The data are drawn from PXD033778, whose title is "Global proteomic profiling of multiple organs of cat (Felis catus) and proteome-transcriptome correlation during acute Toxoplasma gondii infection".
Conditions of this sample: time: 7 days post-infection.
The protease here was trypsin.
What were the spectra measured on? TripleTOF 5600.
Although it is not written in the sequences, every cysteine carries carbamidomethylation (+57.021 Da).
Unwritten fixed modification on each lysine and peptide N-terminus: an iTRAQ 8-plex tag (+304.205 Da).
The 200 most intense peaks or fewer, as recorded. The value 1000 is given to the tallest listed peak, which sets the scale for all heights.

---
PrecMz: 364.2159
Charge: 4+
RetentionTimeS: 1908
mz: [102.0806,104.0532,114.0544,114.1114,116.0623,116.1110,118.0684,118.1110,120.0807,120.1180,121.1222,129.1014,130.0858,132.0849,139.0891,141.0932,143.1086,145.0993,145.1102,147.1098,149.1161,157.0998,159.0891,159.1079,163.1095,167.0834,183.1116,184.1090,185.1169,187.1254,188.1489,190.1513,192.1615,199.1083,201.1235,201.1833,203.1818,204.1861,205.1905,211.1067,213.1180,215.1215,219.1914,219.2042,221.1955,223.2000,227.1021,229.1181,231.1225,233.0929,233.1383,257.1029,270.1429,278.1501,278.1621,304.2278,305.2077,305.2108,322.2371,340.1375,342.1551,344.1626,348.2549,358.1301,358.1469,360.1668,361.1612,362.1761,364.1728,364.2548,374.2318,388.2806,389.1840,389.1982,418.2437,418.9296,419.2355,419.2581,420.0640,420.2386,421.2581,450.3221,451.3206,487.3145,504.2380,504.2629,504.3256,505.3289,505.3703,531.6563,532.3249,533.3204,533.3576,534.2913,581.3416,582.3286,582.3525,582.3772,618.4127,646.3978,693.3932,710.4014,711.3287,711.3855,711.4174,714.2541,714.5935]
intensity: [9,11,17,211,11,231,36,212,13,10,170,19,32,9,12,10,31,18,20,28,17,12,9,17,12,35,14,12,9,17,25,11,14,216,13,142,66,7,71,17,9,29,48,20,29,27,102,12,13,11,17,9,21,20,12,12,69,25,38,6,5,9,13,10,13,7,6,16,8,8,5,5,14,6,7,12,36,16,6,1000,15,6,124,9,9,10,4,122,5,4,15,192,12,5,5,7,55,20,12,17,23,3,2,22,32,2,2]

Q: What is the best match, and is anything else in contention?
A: DLLPEMK 0.95

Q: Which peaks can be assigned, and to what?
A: 451.32 y1, 582.35 y2, 711.39 y3, 420.24 b1, 533.32 b2, 646.40 b3, 693.39 y3-H2O, 505.33 a2, 618.41 a3, 199.11 int. PE-CO, 227.10 int. PE, 104.05 immonium M, 305.21 tag ion, 114.11 tag reporter, 116.11 tag reporter, 118.11 tag reporter, 120.12 tag reporter, 121.12 tag reporter

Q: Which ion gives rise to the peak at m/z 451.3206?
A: m/z 451.3206 represents y1, namely the last residue (K), charge 1+.

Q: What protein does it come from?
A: Ribonuclease T2 (RNASET2, A0ABI7YUC1), residues 116 to 122.

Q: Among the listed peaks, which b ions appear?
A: b1, b2 and b3.

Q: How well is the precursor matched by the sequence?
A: The theoretical value, m/z 364.2191, yields a relative error of -8.7 ppm.